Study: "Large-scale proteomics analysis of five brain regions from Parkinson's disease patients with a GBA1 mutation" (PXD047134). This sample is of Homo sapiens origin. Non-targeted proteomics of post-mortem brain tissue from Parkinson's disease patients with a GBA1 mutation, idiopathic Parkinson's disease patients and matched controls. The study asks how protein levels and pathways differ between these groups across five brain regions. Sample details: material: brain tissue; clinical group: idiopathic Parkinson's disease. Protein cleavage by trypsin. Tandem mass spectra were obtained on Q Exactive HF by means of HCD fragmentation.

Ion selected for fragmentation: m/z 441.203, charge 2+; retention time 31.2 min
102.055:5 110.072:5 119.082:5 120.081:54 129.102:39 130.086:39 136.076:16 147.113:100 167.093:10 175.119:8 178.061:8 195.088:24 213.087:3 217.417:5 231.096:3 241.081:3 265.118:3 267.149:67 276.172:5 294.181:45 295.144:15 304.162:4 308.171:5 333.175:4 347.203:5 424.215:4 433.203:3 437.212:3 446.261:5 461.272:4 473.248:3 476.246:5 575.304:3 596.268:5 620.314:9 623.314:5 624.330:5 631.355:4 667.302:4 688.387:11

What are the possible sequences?
1. EEFETAR 98%

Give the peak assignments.
120.08  immonium F
175.12  y1
623.31  y5
347.20  y3
102.06  a1
476.25  y4
231.10  a2
241.08  b2-H2O